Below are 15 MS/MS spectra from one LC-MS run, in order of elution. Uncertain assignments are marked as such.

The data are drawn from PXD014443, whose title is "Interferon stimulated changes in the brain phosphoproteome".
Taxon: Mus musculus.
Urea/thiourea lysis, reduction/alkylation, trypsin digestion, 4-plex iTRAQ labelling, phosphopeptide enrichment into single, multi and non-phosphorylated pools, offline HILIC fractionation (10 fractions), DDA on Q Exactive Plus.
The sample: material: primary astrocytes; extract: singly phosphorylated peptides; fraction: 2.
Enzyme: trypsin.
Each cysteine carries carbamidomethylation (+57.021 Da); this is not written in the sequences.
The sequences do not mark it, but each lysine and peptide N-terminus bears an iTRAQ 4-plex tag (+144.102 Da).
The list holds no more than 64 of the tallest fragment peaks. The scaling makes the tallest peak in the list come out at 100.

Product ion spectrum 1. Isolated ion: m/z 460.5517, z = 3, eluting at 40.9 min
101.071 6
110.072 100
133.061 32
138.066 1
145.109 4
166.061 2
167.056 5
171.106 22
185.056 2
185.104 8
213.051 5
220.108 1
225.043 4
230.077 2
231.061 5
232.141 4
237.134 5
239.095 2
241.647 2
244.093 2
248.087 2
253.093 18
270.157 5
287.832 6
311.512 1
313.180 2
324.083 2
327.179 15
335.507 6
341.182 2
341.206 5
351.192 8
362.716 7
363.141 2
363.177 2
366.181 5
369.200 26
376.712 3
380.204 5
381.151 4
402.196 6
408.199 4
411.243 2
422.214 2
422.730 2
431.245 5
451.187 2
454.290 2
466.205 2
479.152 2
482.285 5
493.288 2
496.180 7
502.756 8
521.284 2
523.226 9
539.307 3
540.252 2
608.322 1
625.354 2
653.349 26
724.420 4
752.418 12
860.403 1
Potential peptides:
#1 SHLGNVHDQDN (0.99)
Share of listed intensity explained: 74%
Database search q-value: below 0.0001
Assignments: imm(Q) (101.071); imm(H) (110.072); y1 (133.061); cleaved tag (145.109); b2^2 (185.104); y2-18 (230.077); y2-17 (231.061); b1 (232.141); int. VH (237.134); b3^2 (241.647); int. DQ (244.093); y2 (248.087); int. HD (253.093); b4^2 (270.157); b5^2 (327.179); a2 (341.206); b2-18 (351.192); b2 (369.200); b6^2 (376.712); int. HDQ (381.151); int. GNVH (408.199); int. HLGN (422.214); a3 (454.290); int. NVHD (466.205); b3 (482.285); int. HDQD (496.180); b8^2 (502.756); b4 (539.307); a5 (625.354); b5 (653.349); a6 (724.420); b6 (752.418)

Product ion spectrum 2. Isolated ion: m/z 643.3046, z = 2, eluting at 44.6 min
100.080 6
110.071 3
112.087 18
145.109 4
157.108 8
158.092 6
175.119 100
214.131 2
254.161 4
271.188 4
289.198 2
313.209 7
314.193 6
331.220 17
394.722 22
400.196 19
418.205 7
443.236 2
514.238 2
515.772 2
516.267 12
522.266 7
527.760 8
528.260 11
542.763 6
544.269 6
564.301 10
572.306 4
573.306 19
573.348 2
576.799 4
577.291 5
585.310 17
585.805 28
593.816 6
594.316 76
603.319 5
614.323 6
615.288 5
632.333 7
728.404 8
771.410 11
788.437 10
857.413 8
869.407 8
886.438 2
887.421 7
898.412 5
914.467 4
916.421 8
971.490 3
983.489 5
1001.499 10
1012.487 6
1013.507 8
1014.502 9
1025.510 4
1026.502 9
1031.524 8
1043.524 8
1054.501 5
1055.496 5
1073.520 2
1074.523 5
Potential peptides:
#1 S[Phospho]ADNTLERR (0.99)
Share of listed intensity explained: 53%
Assignments: imm(R-17) (112.087); cleaved tag (145.109); y1-18 (157.108); y1-17 (158.092); y1 (175.119); y2-18 (313.209); y2-17 (314.193); y2 (331.220); y6^2 (394.722); b3-98 (400.196); y3-17 (443.236); b4-98 (514.238); y4 (573.348); parent-98^2 (594.316); b5-98 (615.288); y6-17 (771.410); y6 (788.437); b7-98 (857.413); y7-17 (886.438); b8-98 (1013.507); b8-98 M+1 (1014.502)

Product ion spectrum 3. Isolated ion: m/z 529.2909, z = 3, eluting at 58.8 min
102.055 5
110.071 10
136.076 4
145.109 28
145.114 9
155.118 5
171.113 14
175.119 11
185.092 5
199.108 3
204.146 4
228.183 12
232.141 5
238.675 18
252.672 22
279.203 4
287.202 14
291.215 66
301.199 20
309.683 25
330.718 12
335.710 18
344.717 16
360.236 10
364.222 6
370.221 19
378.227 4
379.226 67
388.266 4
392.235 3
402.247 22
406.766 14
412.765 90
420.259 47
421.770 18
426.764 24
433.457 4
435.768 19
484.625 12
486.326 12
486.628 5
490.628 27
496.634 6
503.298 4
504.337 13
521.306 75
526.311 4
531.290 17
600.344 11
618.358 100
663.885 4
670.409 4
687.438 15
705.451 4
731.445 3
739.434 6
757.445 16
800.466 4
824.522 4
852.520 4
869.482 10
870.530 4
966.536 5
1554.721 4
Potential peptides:
#1 SKPSS[Phospho]LPTEK (0.55)
#2 SKPS[Phospho]SLPTEK (0.40)
Localization is not certain.
Assignments under the best match: imm(E) (102.055); cleaved tag (145.109); int. PT-28 (171.113); int. PS (185.092); int. PT (199.108); a1 (204.146); b1 (232.141); b2^2 (252.672); y1 (291.215); b3^2 (301.199); y4^2 (309.683); b4-18^2 (335.710); b4^2 (344.717); b5-98^2 (379.226); y2-18 (402.247); y2 (420.259); b6-98^2 (435.768); b2-18 (486.326); parent-98^3 (496.634); y3-18 (503.298); b2 (504.337); y3 (521.306); y4-18 (600.344); y4 (618.358); b4-18 (670.409); y5 (731.445); b5-98 (757.445); y6-98 (800.466); b6-98 (870.530)

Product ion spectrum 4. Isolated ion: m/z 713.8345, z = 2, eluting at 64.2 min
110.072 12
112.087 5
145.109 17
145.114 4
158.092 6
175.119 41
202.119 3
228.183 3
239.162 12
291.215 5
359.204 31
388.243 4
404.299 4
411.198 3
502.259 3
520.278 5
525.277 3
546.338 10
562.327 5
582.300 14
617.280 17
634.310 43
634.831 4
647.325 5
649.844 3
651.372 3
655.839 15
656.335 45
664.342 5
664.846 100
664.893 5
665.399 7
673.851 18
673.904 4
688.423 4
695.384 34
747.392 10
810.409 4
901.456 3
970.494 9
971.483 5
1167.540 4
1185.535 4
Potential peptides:
#1 SRMDLPGS[Phospho]PSR (0.98)
Share of listed intensity explained: 62%
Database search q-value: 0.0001
Assignments: imm(R-17) (112.087); cleaved tag (145.109); y1-17 (158.092); y1 (175.119); y3 (359.204); b2 (388.243); b3-17 (502.259); y6-98 (582.300); b4-17 (617.280); b4 (634.310); parent-98^2 (664.846); y7-98 (695.384); b5 (747.392); y8-98 (810.409); b8-98 (970.494)

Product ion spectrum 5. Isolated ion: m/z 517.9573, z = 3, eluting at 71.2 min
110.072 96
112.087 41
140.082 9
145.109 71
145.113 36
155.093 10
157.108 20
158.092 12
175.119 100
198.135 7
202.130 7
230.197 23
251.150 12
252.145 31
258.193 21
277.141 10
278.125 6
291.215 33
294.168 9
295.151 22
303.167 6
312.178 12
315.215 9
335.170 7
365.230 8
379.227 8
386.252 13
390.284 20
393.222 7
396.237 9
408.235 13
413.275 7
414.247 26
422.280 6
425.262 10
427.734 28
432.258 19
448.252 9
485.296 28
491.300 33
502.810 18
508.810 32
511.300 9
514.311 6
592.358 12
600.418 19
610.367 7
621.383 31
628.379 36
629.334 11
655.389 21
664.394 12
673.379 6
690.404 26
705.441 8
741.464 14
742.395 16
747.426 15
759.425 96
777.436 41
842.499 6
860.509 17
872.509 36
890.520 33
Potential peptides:
#1 GIAQDRS[Phospho]PLVK (0.90)
Share of listed intensity explained: 22%
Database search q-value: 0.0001
Assignments: imm(R-17) (112.087); cleaved tag (145.109); b1 (202.130); y1 (291.215); b2 (315.215); b3 (386.252); y2 (390.284); b6^2 (393.222); y6-98^2 (413.275); b7-98^2 (427.734); parent-98^3 (485.296); b4 (514.311); y4 (600.418); b5 (629.334)

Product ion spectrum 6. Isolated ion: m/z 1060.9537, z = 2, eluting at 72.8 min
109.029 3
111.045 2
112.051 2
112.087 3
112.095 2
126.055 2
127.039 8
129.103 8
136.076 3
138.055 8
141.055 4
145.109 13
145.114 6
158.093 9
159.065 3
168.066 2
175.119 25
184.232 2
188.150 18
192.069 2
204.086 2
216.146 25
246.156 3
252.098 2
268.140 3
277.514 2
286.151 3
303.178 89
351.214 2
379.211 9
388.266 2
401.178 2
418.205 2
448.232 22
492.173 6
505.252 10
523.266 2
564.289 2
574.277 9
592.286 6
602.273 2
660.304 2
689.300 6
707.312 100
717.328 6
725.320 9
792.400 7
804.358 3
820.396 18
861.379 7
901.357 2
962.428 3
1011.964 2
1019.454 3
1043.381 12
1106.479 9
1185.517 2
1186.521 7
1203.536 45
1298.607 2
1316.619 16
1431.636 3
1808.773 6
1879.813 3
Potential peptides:
#1 AYS[Phospho]GSDLPSGTGSGGGGADGAR (0.55)
#2 AYSGS[Phospho]DLPSGTGSGGGGADGAR (0.45)
Localization is not certain.
Assignments under the best match: imm(R-17) (112.087); imm(Y) (136.076); cleaved tag (145.109); y1-17 (158.093); y1 (175.119); a1 (188.150); b1 (216.146); y2 (246.156); y3-17 (286.151); y3 (303.178); a2 (351.214); b2 (379.211); y4-17 (401.178); y4 (418.205); b3-98 (448.232); b4-98 (505.252); b5-98 (592.286); y15^2 (602.273); y8 (660.304); b6-98 (707.312); y9 (717.328); y10 (804.358); b7-98 (820.396); y11 (861.379); y12 (962.428); parent-98^2 (1011.964); y13 (1019.454); y14 (1106.479); y15-18 (1185.517); y15 (1203.536); y16-18 (1298.607); y16 (1316.619); y17 (1431.636)

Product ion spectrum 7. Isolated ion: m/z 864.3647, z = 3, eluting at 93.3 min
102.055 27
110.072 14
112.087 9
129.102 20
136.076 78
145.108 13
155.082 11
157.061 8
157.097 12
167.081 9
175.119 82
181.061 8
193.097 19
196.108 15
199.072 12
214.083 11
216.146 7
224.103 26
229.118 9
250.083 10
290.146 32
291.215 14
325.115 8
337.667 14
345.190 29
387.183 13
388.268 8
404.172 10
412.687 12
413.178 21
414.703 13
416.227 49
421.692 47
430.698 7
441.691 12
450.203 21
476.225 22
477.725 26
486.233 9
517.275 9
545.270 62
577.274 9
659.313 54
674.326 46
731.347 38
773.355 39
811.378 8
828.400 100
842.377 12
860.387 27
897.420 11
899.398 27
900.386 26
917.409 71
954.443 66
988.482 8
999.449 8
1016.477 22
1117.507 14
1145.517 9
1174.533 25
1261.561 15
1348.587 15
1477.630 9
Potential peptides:
#1 AEAENNSGVESSGYGS[Phospho]PGPTWDR (0.99)
Share of listed intensity explained: 79%
Assignments: imm(E) (102.055); imm(R-17) (112.087); int. GV-28 (129.102); imm(Y) (136.076); cleaved tag (145.108); int. PG (155.082); int. GV (157.097); y1 (175.119); b1 (216.146); int. VE (229.118); y2 (290.146); y5^2 (337.667); b2 (345.190); y7^2 (414.703); b3 (416.227); y3 (476.225); y9-98^2 (477.725); a4 (517.275); b4 (545.270); y4 (577.274); b5 (659.313); y5 (674.326); y6 (731.347); b6 (773.355); y7-17 (811.378); y7 (828.400); b7-18 (842.377); b7 (860.387); y8-98 (897.420); b8-18 (899.398); b8-17 (900.386); b8 (917.409); y9-98 (954.443); a9 (988.482); b9-17 (999.449); b9 (1016.477); y10-98 (1117.507); b10 (1145.517); y11-98 (1174.533); y12-98 (1261.561); y13-98 (1348.587); y14-98 (1477.630)

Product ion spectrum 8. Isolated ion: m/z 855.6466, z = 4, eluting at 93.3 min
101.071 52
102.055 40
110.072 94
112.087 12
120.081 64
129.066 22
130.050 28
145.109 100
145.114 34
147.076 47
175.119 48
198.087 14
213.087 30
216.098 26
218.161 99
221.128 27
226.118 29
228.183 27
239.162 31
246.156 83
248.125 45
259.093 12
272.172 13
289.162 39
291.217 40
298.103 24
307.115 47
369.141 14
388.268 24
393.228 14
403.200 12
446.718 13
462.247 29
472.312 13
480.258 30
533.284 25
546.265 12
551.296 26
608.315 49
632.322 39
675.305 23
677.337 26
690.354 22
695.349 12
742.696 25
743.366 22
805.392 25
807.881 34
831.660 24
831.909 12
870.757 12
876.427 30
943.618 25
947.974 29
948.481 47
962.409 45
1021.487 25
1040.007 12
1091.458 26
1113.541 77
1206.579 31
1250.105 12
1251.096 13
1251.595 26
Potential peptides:
#1 TFSAGSQSSVFS[Phospho]DKMKQEGTEEQEGGR (0.65)
#2 TFSAGSQS[Phospho]SVFSDKMKQEGTEEQEGGR (0.20)
#3 TFSAGSQSS[Phospho]VFSDKMKQEGTEEQEGGR (0.10)
#4 TFSAGS[Phospho]QSSVFSDKMKQEGTEEQEGGR (0.05)
Localization is not certain.
Assignments under the best match: imm(Q) (101.071); imm(E) (102.055); imm(R-17) (112.087); imm(F) (120.081); int. AG (129.066); cleaved tag (145.109); y1 (175.119); int. SQ-18 (198.087); int. SQ (216.098); a1 (218.161); b1 (246.156); int. EE (259.093); y3 (289.162); b2 (393.228); b3-18 (462.247); b3 (480.258); b4-18 (533.284); y5 (546.265); b4 (551.296); b5 (608.315); y14^3 (632.322); y6 (675.305); b6-18 (677.337); b6 (695.349); b7-18 (805.392); y14^2 (947.974); y14^2 M+1 (948.481); y9 (962.409); y16-98^2 (1040.007); y10 (1091.458); y17-98^2 (1113.541); y19-98^2 (1206.579); y20-98^2 (1250.105)

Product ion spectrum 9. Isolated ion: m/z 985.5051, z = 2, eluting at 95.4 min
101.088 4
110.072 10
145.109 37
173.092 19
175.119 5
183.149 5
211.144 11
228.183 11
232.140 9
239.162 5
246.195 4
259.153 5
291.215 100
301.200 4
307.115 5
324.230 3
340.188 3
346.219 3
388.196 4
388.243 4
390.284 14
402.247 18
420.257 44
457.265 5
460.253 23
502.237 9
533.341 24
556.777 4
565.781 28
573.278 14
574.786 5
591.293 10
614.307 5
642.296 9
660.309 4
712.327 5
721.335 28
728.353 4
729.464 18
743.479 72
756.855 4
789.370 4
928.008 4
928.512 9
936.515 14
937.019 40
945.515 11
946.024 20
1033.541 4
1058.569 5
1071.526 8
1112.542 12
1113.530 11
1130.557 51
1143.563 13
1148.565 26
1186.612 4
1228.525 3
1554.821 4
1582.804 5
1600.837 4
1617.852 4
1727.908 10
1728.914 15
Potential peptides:
#1 NENASFPRT[Phospho]PELVK (0.95)
Share of listed intensity explained: 29%
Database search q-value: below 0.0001
Assignments: cleaved tag (145.109); b1 (259.153); y1 (291.215); int. PEL (340.188); b2 (388.196); y2 (390.284); b3 (502.237); b4 (573.278); b5-18 (642.296); b5 (660.309); y5 (729.464); b6-18 (789.370); parent-98^2 (936.515); b9-98 (1143.563); y12 (1582.804)

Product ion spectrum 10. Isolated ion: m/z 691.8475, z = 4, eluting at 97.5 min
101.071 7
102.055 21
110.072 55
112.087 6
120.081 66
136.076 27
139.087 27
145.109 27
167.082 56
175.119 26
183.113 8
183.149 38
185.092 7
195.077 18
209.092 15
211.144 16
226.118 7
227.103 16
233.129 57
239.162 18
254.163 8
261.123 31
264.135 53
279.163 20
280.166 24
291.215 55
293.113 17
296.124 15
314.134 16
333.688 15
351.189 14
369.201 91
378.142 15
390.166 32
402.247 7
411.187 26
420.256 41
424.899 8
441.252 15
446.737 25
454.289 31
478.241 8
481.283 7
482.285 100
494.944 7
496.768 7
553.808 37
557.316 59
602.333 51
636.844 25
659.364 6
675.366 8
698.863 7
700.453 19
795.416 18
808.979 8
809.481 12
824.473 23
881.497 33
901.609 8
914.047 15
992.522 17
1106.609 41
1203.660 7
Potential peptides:
#1 SHIPSEPYEPIS[Phospho]PPQGPAVHEK (0.65)
#2 SHIPSEPY[Phospho]EPISPPQGPAVHEK (0.30)
Localization is not certain.
Assignments under the best match: imm(Q) (101.071); imm(E) (102.055); imm(H) (110.072); imm(Y) (136.076); cleaved tag (145.109); int. PS-18 (167.082); int. IP-28 (183.149); int. PS (185.092); int. EP-18 (209.092); int. IP (211.144); int. PQ (226.118); int. EP (227.103); int. PY-28 (233.129); int. PY (261.123); y3^2 (279.163); y1 (291.215); int. YE (293.113); int. PSE-18 (296.124); int. PSE (314.134); b5^2 (333.688); b2-18 (351.189); b2 (369.201); int. PIS[Phospho] (378.142); int. EPY (390.166); y2-18 (402.247); int. PSEP (411.187); y2 (420.256); y7^2 (441.252); b7^2 (446.737); a3 (454.289); b3 (482.285); y8-17^2 (496.768); y9^2 (553.808); y3 (557.316); y10^2 (602.333); y11-98^2 (636.844); b6 (795.416); y6 (824.473); y7 (881.497); y8-17 (992.522); y9 (1106.609); y10 (1203.660)

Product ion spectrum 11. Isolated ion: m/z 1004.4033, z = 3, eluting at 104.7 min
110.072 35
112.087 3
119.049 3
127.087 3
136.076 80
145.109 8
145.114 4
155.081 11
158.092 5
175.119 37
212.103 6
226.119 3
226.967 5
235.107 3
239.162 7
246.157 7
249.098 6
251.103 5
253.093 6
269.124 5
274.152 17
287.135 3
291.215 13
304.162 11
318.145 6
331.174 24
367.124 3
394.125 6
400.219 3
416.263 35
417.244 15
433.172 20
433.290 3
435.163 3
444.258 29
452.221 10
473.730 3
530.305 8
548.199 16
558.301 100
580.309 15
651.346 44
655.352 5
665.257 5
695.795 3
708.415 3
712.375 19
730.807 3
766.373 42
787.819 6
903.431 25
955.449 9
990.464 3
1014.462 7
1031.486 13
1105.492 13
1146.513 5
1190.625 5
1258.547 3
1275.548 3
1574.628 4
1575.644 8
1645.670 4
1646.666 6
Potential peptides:
#1 EGINPGYDDYADS[Phospho]DEDQHDAYLER (0.99)
Share of listed intensity explained: 89%
Assignments: imm(H) (110.072); imm(R-17) (112.087); int. PG-28 (127.087); imm(Y) (136.076); cleaved tag (145.109); int. PG (155.081); y1-17 (158.092); y1 (175.119); int. NP (212.103); int. YA (235.107); a1 (246.157); int. HD (253.093); int. NPG (269.124); b1 (274.152); y2-17 (287.135); y2 (304.162); int. PGY (318.145); b2 (331.174); int. YDD (394.125); y3-17 (400.219); a3 (416.263); y3 (417.244); int. PGYD (433.172); b3 (444.258); y7^2 (452.221); a4 (530.305); int. PGYDD (548.199); b4 (558.301); y4 (580.309); y5 (651.346); b5 (655.352); y11^2 (695.795); b6 (712.375); y6 (766.373); y13-98^2 (787.819); y7 (903.431); b8 (990.464); y8-17 (1014.462); y8 (1031.486); b9 (1105.492); y9 (1146.513); y13-98 (1574.628); y14-98 (1645.670); y14-98 M+1 (1646.666)

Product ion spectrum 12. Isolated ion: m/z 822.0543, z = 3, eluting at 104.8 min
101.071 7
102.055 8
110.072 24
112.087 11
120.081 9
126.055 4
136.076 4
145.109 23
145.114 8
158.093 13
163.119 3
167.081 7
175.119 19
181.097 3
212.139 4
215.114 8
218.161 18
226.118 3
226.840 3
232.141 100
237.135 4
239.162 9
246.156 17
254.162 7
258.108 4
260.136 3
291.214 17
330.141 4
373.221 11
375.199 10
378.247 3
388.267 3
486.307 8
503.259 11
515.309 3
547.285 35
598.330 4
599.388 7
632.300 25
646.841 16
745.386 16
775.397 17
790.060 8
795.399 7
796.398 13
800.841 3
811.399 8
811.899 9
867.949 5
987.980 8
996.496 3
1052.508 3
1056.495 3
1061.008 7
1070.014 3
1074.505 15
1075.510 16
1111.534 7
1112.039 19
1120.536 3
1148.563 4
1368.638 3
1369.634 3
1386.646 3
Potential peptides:
#1 TEQELPRPQS[Phospho]PSDLDSLDGR (0.99)
Share of listed intensity explained: 68%
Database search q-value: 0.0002
Assignments: imm(Q) (101.071); imm(E) (102.055); imm(R-17) (112.087); cleaved tag (145.109); y1-17 (158.093); y1 (175.119); y2-17 (215.114); a1 (218.161); int. PQ (226.118); y2 (232.141); b1 (246.156); int. PR (254.162); int. EQ (258.108); y3-17 (330.141); b2 (375.199); b3 (503.259); y5 (547.285); b4 (632.300); b10-98^2 (646.841); b5 (745.386); y7 (775.397); b13-98^2 (796.398); y15-98^2 (811.399); y15-98^2 M+1 (811.899); y16-98^2 (867.949); y18-98^2 (996.496); y10-18 (1056.495); y19-98^2 (1061.008); y10 (1074.505); y10 M+1 (1075.510); y13-98 (1368.638); y13-98 M+1 (1369.634)

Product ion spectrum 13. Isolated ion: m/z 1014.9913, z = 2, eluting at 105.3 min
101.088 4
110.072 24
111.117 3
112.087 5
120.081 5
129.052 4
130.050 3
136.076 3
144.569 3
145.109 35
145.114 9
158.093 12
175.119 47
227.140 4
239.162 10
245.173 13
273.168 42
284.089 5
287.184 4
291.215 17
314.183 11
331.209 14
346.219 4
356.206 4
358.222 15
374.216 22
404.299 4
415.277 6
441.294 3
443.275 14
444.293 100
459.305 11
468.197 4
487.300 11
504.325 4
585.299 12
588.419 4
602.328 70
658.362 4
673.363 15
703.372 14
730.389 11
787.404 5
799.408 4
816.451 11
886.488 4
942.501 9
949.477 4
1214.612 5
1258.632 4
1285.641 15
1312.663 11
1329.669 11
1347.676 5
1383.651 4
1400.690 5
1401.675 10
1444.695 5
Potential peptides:
#1 QTLDAGS[Phospho]QTSISGDIGVR (0.60)
#2 QTLDAGSQTS[Phospho]ISGDIGVR (0.20)
#3 QTLDAGSQT[Phospho]SISGDIGVR (0.15)
Localization is not certain.
Assignments under the best match: imm(R-17) (112.087); cleaved tag (145.109); y1-17 (158.093); y1 (175.119); a1 (245.173); b1 (273.168); y3-17 (314.183); y3 (331.209); a2 (346.219); b2-18 (356.206); b2 (374.216); y4 (444.293); a3 (459.305); b3 (487.300); b4-17 (585.299); b4 (602.328); b5 (673.363); y7 (703.372); b6 (730.389); b7-98 (799.408); y8 (816.451); y13-98 (1258.632); y14-98 (1329.669); y15-98 (1444.695)

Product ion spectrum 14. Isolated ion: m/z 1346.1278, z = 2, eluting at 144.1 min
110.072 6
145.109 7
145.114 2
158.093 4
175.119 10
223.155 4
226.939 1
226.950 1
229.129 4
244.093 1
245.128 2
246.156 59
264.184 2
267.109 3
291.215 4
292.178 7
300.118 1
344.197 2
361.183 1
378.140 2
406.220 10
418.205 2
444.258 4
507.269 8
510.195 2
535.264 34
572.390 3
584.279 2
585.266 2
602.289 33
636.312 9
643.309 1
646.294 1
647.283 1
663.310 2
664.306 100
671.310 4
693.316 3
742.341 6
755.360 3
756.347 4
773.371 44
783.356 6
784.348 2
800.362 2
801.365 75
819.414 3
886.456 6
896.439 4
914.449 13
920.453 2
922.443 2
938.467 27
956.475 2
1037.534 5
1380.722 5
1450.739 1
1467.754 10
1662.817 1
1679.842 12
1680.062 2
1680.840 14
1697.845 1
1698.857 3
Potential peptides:
#1 FNEEHIPDSPFVVPVAS[Phospho]PSGDAR (0.99)
Share of listed intensity explained: 91%
Assignments: imm(H) (110.072); cleaved tag (145.109); y1-17 (158.093); y1 (175.119); y2-17 (229.129); int. NE (244.093); int. PF (245.128); y2 (246.156); a1 (264.184); int. EH (267.109); b1 (292.178); int. PDS (300.118); int. PFV (344.197); y3 (361.183); b2 (406.220); y4 (418.205); a3 (507.269); int. NEEH (510.195); b3 (535.264); y6-18 (584.279); y6-17 (585.266); y6 (602.289); a4 (636.312); int. PDSPFV (643.309); b4-18 (646.294); b4-17 (647.283); b4 (664.306); y7-98 (671.310); y8-98 (742.341); a5 (773.371); b5 (801.365); b13-18^2 (819.414); a6 (886.456); b6-18 (896.439); b6 (914.449); y10-98 (938.467); y11-98 (1037.534); y14-98 (1380.722); y15-98 (1467.754); y17-98 (1679.842); y17-98 M+1 (1680.840)

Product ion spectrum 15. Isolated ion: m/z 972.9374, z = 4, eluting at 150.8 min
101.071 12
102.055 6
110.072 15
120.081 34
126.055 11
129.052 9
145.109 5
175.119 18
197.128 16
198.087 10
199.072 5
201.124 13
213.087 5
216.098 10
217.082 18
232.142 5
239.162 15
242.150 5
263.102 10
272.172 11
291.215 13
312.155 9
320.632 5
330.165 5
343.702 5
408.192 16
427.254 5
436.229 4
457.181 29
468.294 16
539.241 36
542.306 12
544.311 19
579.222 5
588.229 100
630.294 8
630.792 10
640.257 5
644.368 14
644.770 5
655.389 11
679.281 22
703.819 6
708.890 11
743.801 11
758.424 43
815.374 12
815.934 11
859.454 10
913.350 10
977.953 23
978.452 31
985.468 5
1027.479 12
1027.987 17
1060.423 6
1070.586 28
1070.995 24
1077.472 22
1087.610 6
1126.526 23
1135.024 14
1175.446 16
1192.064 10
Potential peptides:
#1 RGS[Phospho]DASDFDIS[Phospho]EIQSVCSDVETVPQTHRPVPR (0.60)
#2 RGS[Phospho]DASDFDISEIQS[Phospho]VCSDVETVPQTHRPVPR (0.30)
#3 RGS[Phospho]DASDFDISEIQSVCS[Phospho]DVETVPQTHRPVPR (0.05)
Localization is not certain.
Assignments under the best match: imm(Q) (101.071); imm(E) (102.055); imm(H) (110.072); imm(F) (120.081); cleaved tag (145.109); y1 (175.119); int. VP (197.128); int. QS-18 (198.087); int. TV (201.124); int. QS (216.098); int. IQ (242.150); int. DF (263.102); y2 (272.172); int. VET-18 (312.155); b4^2 (320.632); int. VET (330.165); b7-98^2 (408.192); b3-98 (427.254); b7^2 (457.181); y4 (468.294); b9-98^2 (539.241); y9^2 (544.311); b9-18^2 (579.222); b9^2 (588.229); b4 (640.257); y11^2 (644.368); b10^2 (644.770); b11-98^2 (679.281); y12^2 (708.890); b12-98^2 (743.801); y13^2 (758.424); b7-98 (815.374); y14^2 (815.934); y15^2 (859.454); b7 (913.350); b8 (1060.423); y9-17 (1070.586); b9-98 (1077.472); y9 (1087.610); b9 (1175.446)